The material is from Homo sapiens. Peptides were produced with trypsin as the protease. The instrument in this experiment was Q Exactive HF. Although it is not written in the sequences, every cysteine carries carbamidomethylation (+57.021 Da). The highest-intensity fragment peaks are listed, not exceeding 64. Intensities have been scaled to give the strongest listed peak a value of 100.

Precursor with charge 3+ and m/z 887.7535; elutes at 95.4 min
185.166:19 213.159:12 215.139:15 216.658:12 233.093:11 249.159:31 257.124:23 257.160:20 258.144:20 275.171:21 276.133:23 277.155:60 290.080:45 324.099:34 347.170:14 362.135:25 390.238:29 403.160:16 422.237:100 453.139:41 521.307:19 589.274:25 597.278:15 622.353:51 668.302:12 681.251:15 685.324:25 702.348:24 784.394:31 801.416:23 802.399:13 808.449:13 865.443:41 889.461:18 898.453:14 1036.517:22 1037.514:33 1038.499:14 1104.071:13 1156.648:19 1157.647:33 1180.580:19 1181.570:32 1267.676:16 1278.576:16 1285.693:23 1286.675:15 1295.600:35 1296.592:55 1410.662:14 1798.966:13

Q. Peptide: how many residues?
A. 23 residues in total.

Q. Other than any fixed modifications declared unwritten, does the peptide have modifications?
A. No, none.

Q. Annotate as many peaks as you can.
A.
275.171  y_2
422.237  y_3
521.307  y_4
622.353  y_5
808.449  y_6
865.443  y_7
1036.517  y_9
1180.580  y_11
1295.600  y_12
589.274  b_5
702.348  b_6
801.416  b_7
257.160  y_2-H2O
258.144  y_2-NH3
1278.576  y_12-NH3
685.324  b_6-NH3
784.394  b_7-NH3
453.139  int YCE

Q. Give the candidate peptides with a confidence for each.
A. ANQQFLVYCEIDGSGNGWTVFQK (confident)

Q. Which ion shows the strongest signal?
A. The ion y_3 gives the peak at m/z 422.237; it corresponds to the last 3 residues (FQK), charge 1+.